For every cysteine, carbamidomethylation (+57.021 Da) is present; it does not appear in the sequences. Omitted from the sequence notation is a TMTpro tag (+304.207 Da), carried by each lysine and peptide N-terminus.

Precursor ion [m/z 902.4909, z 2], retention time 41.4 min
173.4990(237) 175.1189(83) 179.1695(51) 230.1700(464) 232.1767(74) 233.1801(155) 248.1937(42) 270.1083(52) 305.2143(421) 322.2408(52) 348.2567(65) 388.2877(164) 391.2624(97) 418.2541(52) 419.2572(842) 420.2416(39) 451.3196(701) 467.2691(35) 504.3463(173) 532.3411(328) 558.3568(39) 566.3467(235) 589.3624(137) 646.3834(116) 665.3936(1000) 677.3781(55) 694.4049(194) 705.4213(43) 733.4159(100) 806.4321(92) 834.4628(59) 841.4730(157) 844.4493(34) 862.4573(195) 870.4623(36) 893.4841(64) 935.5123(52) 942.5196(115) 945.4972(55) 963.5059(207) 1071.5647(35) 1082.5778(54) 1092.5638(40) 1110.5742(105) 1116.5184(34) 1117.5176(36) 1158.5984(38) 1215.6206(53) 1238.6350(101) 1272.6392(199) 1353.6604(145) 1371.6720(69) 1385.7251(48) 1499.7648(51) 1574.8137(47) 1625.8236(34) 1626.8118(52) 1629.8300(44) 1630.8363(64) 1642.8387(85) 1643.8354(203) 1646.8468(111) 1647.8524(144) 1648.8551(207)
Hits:
#1 NIGGSETFQDK: 0.99
Elemental formula: C66[13C]14H128N16[15N]4O26
Theoretical neutral mass: 1802.9660 Da
Precursor mass error: +0.7 ppm
Explained intensity: 57%
Bond coverage: 10 of 10
Protein's organism: Rattus norvegicus
Neutral mass: 1802.967 Da
Annotated peaks: {"305.2143": "whole tag", "391.2624": "a1", "419.2572": "b1", "451.3196": "y1", "504.3463": "a2", "532.3411": "b2", "566.3467": "y2", "589.3624": "b3", "646.3834": "b4", "677.3781": "y3-NH3", "694.4049": "y3", "705.4213": "a5", "733.4159": "b5", "834.4628": "a6", "841.4730": "y4", "844.4493": "b6-H2O", "862.4573": "b6", "893.4841": "parent-H2O 2+", "935.5123": "a7", "942.5196": "y5", "945.4972": "b7-H2O", "963.5059": "b7", "1071.5647": "y6", "1082.5778": "a8", "1092.5638": "b8-H2O", "1110.5742": "b8", "1158.5984": "y7", "1215.6206": "y8", "1238.6350": "b9", "1272.6392": "y9", "1353.6604": "b10", "1385.7251": "y10"}

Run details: Species sampled: Rattus norvegicus. Digestion enzyme: trypsin. The measurements used Orbitrap Fusion as the mass spectrometer and HCD for fragmentation.